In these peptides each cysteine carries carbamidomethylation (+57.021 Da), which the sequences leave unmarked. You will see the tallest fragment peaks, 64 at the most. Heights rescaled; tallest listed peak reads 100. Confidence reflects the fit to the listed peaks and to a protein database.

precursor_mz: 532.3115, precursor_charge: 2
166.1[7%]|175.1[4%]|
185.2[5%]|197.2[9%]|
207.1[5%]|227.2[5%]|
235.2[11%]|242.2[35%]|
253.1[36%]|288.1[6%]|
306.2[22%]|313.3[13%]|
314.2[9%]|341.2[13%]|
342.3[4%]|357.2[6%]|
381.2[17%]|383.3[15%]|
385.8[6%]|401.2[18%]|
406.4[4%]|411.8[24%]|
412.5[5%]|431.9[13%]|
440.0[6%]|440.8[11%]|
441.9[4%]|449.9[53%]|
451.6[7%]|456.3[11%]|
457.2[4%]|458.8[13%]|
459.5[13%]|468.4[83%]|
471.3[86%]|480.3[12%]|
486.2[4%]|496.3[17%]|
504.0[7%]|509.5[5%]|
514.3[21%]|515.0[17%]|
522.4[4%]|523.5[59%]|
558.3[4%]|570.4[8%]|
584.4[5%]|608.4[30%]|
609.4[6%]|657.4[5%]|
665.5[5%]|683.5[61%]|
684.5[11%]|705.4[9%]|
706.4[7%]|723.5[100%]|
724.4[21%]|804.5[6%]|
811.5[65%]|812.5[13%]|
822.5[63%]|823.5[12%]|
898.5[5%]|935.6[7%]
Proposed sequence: GALVDKVKSF [99%]
PTMs: none
Molecular formula: C49H82N12O14
Calculated monoisotopic mass: 1062.6073 Da
Mass error: +1.0 ppm
Intensity explained: 70%
Cleavages seen: 9 of 9
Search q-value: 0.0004
Source protein: Collagen alpha-1(VI) chain (COL6A1, P12109)
Measured neutral mass: 1062.608 Da
Assignments:
- 166.1: y1
- 235.2: y2-H2O
- 242.2: b3
- 253.1: y2
- 313.3: a4
- 341.2: b4
- 381.2: y3
- 411.8: y7²⁺
- 449.9: b9²⁺
- 456.3: b5
- 457.2: b5+i
- 459.5: y8-H2O²⁺
- 468.4: y8²⁺
- 480.3: y4
- 504.0: y9²⁺
- 523.5: precursor-H2O²⁺
- 584.4: b6
- 608.4: y5
- 609.4: y5+i
- 665.5: b7-H2O
- 683.5: b7
- 684.5: b7+i
- 705.4: y6-H2O
- 723.5: y6
- 724.4: y6+i
- 804.5: y7-H2O
- 811.5: b8
- 812.5: b8+i
- 822.5: y7
- 823.5: y7+i
- 898.5: b9
- 935.6: y8

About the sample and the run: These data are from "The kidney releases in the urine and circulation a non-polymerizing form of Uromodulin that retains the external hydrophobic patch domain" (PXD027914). The specimen is from Homo sapiens. The sample: method: Orbitrap Fusion Lumos, chymotrypsin digest, CID. Cleaved with chymotrypsin. Fragmentation: CID. Fragment tolerance: 0.5 m/z.